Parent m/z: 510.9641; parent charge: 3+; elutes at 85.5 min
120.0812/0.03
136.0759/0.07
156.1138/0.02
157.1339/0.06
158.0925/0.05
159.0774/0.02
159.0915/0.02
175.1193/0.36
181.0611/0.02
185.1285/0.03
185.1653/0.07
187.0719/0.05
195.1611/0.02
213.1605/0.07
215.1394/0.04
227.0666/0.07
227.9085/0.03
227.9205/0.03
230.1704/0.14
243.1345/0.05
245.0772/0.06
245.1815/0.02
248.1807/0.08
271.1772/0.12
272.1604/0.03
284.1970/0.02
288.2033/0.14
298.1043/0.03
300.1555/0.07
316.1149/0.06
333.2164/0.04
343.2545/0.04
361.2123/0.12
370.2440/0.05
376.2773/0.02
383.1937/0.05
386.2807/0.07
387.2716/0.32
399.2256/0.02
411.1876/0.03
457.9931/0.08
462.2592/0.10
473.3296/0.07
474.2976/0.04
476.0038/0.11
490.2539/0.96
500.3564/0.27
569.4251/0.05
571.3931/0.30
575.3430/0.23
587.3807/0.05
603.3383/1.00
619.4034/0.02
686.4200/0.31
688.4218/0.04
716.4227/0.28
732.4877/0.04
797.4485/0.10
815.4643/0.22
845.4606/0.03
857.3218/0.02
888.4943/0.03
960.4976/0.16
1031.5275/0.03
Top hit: [TMT6plex]-MELLEDALVLR
Confidence in the match: 99%
Lower-ranked matches: none found
Modifications: a TMT 6/10/11-plex tag on the N-terminus; Intensity explained: 84%; Cleavages seen: 10 of 10; Organism: Homo sapiens; Observed mass: 1529.870 Da; Stretches of unproven order: none
Ions assigned:
int AL-CO 157.1339
y1-NH3+ 158.0925
int DA-CO 159.0774
y1+ 175.1193
int AL 185.1285
int LV-CO 185.1653
int DA 187.0719
int LV 213.1605
int EL-CO 215.1394
int ED-H2O 227.0666
tag ion 230.1704
int EL 243.1345
int ED 245.0772
y2-NH3+ 271.1772
int ALV 284.1970
y2+ 288.2033
int EDA-H2O 298.1043
int DAL 300.1555
int EDA 316.1149
a1+ 333.2164
b1+ 361.2123
y3-NH3+ 370.2440
y3+ 387.2716
y7-H2O++ 399.2256
a2+ 462.2592
b2+ 490.2539
y4+ 500.3564
y5+ 571.3931
a3+ 575.3430
b3+ 603.3383
y6+ 686.4200
b4+ 716.4227
y7-H2O+ 797.4485
y7+ 815.4643
b5+ 845.4606
b6+ 960.4976
b7+ 1031.5275

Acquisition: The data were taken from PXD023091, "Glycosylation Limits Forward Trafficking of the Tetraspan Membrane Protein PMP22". The sample was taken from Homo sapiens. Cleavage enzyme: trypsin. Ion dissociation was performed by HCD.